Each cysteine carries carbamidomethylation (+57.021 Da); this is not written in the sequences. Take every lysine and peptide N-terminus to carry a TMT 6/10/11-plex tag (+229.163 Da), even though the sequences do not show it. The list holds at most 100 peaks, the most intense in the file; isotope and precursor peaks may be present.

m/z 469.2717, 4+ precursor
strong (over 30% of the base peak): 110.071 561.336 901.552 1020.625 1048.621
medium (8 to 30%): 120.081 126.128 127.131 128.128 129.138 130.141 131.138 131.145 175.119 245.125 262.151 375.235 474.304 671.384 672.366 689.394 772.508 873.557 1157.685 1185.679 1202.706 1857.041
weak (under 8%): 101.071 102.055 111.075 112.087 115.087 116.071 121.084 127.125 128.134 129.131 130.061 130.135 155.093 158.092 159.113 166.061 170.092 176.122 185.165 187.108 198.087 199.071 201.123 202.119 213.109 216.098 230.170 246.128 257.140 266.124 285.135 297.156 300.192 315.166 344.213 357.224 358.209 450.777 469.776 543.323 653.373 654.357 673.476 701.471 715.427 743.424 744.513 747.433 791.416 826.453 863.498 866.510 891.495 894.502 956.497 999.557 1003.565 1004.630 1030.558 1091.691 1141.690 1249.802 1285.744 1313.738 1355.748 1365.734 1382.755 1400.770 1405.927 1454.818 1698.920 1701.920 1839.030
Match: NKAEFHQSVISR
Estimated probability: 99%
Molecular formula: C77[13C]8H138N22[15N]2O23 | Theoretical neutral mass: 1873.0576 Da | Mass error: +0.1 ppm | Source protein: Desmoglein-3 (DSG3, P32926) | Taxon: Homo sapiens | Measured neutral mass: 1873.058 Da | Residues whose order the peaks leave open: none
Peaks accounted for:
y1: 175.119
y2: 262.151
y3: 375.235
y4: 474.304
y5: 561.336
y6: 689.394
y7: 826.453
b1: 344.213
b2: 701.471
b3: 772.508
b4: 901.552
b5: 1048.621
b6: 1185.679
b7: 1313.738
b8: 1400.770
y1-17: 158.092
y2-17: 245.125
y3-18: 357.224
y3-17: 358.209
y5-18: 543.323
y6-18: 671.384
y6-17: 672.366
y8-17: 956.497
b8-18: 1382.755
a2: 673.476
a3: 744.513
a4: 873.557
a5: 1020.625
a6: 1157.685
a7: 1285.744
int(SV-28): 159.113
int(SV): 187.108
int(QS-18): 198.087
int(IS): 201.123
int(QS): 216.098
int(FH-28): 257.140
int(HQ): 266.124
int(FH): 285.135
int(QSV-18): 297.156
int(SVI): 300.192
int(QSV): 315.166
imm Q: 101.071
imm E: 102.055
imm H: 110.071
imm R-17: 112.087
imm F: 120.081
cleaved tag: 230.170
reporter ion: 126.128
reporter ion: 127.125
reporter ion: 127.131
reporter ion: 128.128
reporter ion: 128.134
reporter ion: 129.131
reporter ion: 129.138
reporter ion: 130.135
reporter ion: 130.141
reporter ion: 131.138
reporter ion: 131.145
imm H isotope: 111.075
imm F isotope: 121.084
y1 isotope: 176.122
y2-17 isotope: 246.128

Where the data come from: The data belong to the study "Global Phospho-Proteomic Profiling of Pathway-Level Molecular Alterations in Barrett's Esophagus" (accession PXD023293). Taxon: Homo sapiens. Experimental condition: material: esophageal biopsy; multiplexed: Barrett's esophagus, paired adjacent normal and non-Barrett's control biopsies. Digestion protease: trypsin. Spectra were acquired on Q Exactive HF-X. Fragment peaks have been charge-reduced to 1+ wherever their charge could be determined.